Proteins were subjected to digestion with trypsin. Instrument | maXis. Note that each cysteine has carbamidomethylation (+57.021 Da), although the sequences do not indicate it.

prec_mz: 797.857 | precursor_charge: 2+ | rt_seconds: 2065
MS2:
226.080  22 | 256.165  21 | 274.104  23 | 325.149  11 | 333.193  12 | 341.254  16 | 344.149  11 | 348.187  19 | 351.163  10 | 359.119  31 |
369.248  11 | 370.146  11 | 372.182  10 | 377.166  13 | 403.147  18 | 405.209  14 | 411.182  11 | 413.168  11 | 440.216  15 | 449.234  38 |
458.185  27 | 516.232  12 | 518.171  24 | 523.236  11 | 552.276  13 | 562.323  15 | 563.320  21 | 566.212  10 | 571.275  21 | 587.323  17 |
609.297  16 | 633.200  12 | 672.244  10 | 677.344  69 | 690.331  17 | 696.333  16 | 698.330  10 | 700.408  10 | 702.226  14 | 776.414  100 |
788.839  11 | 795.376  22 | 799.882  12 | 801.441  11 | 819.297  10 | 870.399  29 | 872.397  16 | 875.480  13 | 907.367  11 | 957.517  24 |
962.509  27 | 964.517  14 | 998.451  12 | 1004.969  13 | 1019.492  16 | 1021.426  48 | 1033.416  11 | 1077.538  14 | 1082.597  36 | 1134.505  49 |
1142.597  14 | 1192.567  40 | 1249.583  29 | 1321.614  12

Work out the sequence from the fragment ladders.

Precursor: m/z 797.857; charge: 2+; neutral mass: 1593.699 Da.

y ions, from the C-terminus, starting at water plus a proton (19.018):
y 348.187: +329.169 = a gap, not read here
y 449.234: +101.047 = T
y 562.323: +113.089 = L/I
y 677.344: +115.021 = D
y 776.414: +99.070 = V
y 875.480: +99.066 = V
y 962.509: +87.029 = S
y 1077.538: +115.029 = D
y 1192.567: +115.029 = D
y 1321.614: +129.047 = E
Taking the last y ion from MH+ leaves 273.09 = a gap that fits S + W (order open)

b ions: N-terminus first, starting mass one proton (1.007):
b 274.104: +273.097 = a gap that fits C(+57.02) + L/I, or S + W (order open)
b 403.147: +129.043 = E
b 518.171: +115.024 = D
b 633.200: +115.029 = D
b 819.297: +186.097 = a gap that fits W, or S + V (order open)

The steps fix <273.097>EDDSVVDLT<329.169>, where a mass stands for residues that they leave open. Mass does not tell L from I, so L stands for either.

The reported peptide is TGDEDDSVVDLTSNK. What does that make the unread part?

TGD accounts for the 273.097 gap (calc. 273.096).
SNK accounts for the 329.169 gap (calc. 329.170).
Calculated mass 1593.701 Da; observed 1593.699 Da.

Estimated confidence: confident
Explained peaks: 274.104 b3 | 348.187 y3 | 403.147 b4 | 449.234 y4 | 518.171 b5 | 562.323 y5 | 633.200 b6 | 677.344 y6 | 702.226 b7-18 | 776.414 y7 | 788.839 parent-18^2+ | 819.297 b8 | 875.480 y8 | 962.509 y9 | 1077.538 y10 | 1192.567 y11 | 1321.614 y12
Probably co-isolated: LAAIPVSSSVQTNQQSSSGFNSGK, charge 3, m/z 798.73; its peaks: 256.165 b3 | 369.248 b4 | 405.209 y4 | 552.276 y5 | 609.297 y6 | 696.333 y7 | 870.399 y9 | 998.451 y10